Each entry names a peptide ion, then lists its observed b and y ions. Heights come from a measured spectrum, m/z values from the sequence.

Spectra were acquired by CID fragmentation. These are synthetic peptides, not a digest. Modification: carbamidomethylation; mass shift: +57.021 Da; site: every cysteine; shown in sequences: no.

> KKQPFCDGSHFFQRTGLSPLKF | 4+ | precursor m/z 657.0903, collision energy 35
(204.136,1) y3^2
(257.197,6) b2
(263.807,1) b6^3
(294.181,9) y2
(296.179,1) y5^2
(302.150,1) b7^3
(315.192,2) b5^2
(321.157,1) b8^3
(340.206,3) y9^3
(350.168,2) b9^3
(381.231,1) y7^2
(385.256,5) b3
(395.207,3) b6^2
(407.265,2) y3
(431.915,3) y11^3
(452.721,5) b7^2
(480.938,2) y12^3
(481.232,2) b8^2
(482.309,3) b4
(493.899,3) b12^3
(504.318,7) y4
(509.806,3) y9^2
(555.635,6) y14^3
(573.835,2) y10^2
(574.642,77) y15^3
(588.619,5) b14^3
(591.350,7) y5
(593.277,27) b10^2
(622.302,12) b15^3
(629.377,14) b5
(641.309,14) b16^3
(647.369,10) y11^2
(666.328,2) y17^3
(666.811,12) b11^2
(679.004,12) b17^3
(704.434,5) y6
(708.014,53) b18^3
(715.351,17) y18^3
(720.904,22) y12^2
(740.346,50) b12^2
(740.365,50) b19^3
(747.702,98) y19^3
(761.456,5) y7
(789.408,14) b6
(789.433,14) y13^2
(790.388,18) y20^3
(804.375,6) b13^2
(820.758,100) b21^3
(832.949,44) y14^2
(833.086,44) y21^3
(861.460,15) y15^2
(862.503,10) y8
(882.425,3) b14^2
(904.435,43) b7
(918.973,9) y16^2
(932.949,1) b15^2
(961.456,6) b8
(961.460,6) b16^2
(998.989,9) y17^2
(1018.002,9) b17^2
(1018.604,9) y9
(1048.488,5) b9
(1061.518,19) b18^2
(1072.523,4) y18^2
(1121.049,6) y19^2
(1146.663,1) y10
(1166.586,15) b20^2
(1185.078,1) y20^2
(1185.547,2) b10
(1230.634,1) b21^2
(1293.731,1) y11
(1332.615,1) b11
(1440.800,1) y12

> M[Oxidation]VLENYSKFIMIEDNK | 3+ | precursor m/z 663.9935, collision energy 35
(247.111,5) b2
(253.116,1) y4^2
(261.156,8) y2
(309.658,1) y5^2
(360.195,8) b3
(375.179,4) y6^2
(376.183,5) y3
(431.721,3) y7^2
(489.238,4) b4
(491.239,6) b8^2
(505.225,13) y4
(505.255,13) y8^2
(564.773,16) b9^2
(569.302,4) y9^2
(603.281,5) b5
(612.818,8) y10^2
(618.309,30) y5
(621.315,22) b10^2
(686.836,13) b11^2
(694.350,4) y11^2
(743.378,11) b12^2
(749.350,54) y6
(751.371,20) y12^2
(766.344,5) b6
(807.899,8) b13^2
(815.893,39) y13^2
(853.376,4) b7
(862.434,10) y7
(865.412,11) b14^2
(872.435,100) y14^2
(921.969,5) y15^2
(922.434,10) b15^2
(981.471,8) b8
(1009.502,5) y8
(1128.539,10) b9
(1137.597,1) y9
(1224.629,1) y10
(1241.623,5) b10
(1372.664,2) b11
(1387.693,1) y11
(1485.748,1) b12
(1501.736,1) y12

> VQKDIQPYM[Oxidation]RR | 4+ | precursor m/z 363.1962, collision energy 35
(166.114,1) y2^2
(175.119,3) y1
(228.134,8) b2
(236.132,1) b4^2
(246.795,3) y5^3
(289.482,1) y6^3
(292.674,4) b5^2
(321.163,3) y4^2
(327.176,2) y7^3
(331.220,1) y2
(356.703,8) b6^2
(369.689,57) y5^2
(405.229,1) b7^2
(408.217,100) y9^3
(425.889,2) b10^3
(433.719,10) y6^2
(450.903,46) y10^3
(471.256,3) b4
(478.255,1) y3
(490.261,6) y7^2
(547.774,8) y8^2
(560.279,1) b9^2
(584.340,2) b5
(641.319,1) y4
(712.399,1) b6
(738.372,1) y5

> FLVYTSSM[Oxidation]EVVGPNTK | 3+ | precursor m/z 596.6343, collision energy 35
(230.132,4) y4^2
(248.160,3) y2
(261.160,99) b2
(308.177,11) y6^2
(357.711,6) y7^2
(360.228,42) b3
(362.203,5) y3
(422.232,7) y8^2
(459.256,11) y4
(495.750,15) y9^2
(516.278,38) y5
(523.292,30) b4
(539.266,26) y10^2
(582.782,13) y11^2
(615.346,46) y6
(624.339,57) b5
(711.371,9) b6
(714.414,24) y7
(714.837,24) y13^2
(764.372,100) y14^2
(798.403,4) b7
(820.914,14) y15^2
(843.457,6) y8
(945.439,16) b8
(990.492,1) y9
(1074.481,30) b9
(1173.550,14) b10
(1272.618,1) b11
(1329.640,1) b12

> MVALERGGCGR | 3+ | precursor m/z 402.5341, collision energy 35
(175.119,2) y1
(196.589,1) y3^2
(225.100,1) y4^2
(231.116,13) b2
(232.140,2) y2
(253.611,1) y5^2
(302.153,6) b3
(331.661,2) y6^2
(350.694,1) b6^2
(379.205,1) b7^2
(392.171,1) y3
(396.182,17) y7^2
(415.237,1) b4
(452.725,6) y8^2
(487.731,1) b9^2
(488.243,100) y9^2
(506.214,1) y5
(516.242,2) b10^2
(537.777,19) y10^2
(544.280,2) b5
(662.315,1) y6
(700.381,1) b6

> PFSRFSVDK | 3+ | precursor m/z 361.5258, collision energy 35
(147.113,14) y1
(181.108,1) y3^2
(244.634,3) b4^2
(245.128,12) b2
(262.140,5) y2
(298.158,1) y5^2
(318.169,5) b5^2
(332.160,3) b3
(361.208,1) y3
(376.208,2) y6^2
(411.219,8) b7^2
(419.725,82) y7^2
(448.240,2) y4
(468.732,45) b8^2
(488.262,2) b4
(493.259,100) y8^2
(595.309,2) y5
(635.330,1) b5
(722.362,2) b6
(751.410,1) y6
(821.430,2) b7
(838.442,1) y7

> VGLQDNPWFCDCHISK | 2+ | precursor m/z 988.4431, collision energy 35
(347.229,3) y3
(398.240,3) b4
(484.288,3) y4
(513.267,13) b5
(626.766,4) y9^2
(627.310,13) b6
(644.318,23) y5
(675.292,6) y10^2
(724.362,5) b7
(732.313,15) y11^2
(759.345,14) y6
(789.827,5) y12^2
(815.332,14) b13^2
(853.856,17) y13^2
(871.874,7) b14^2
(910.398,26) y14^2
(910.442,26) b8
(919.376,49) y7
(938.909,16) y15^2
(1057.510,13) b9
(1066.444,39) y8
(1217.541,2) b10
(1252.524,11) y9
(1332.568,17) b11
(1349.577,100) y10
(1463.620,33) y11
(1492.598,4) b12
(1578.646,14) y12
(1629.657,4) b13
(1706.705,1) y13
(1742.741,7) b14
(1819.789,2) y14
(1829.773,1) b15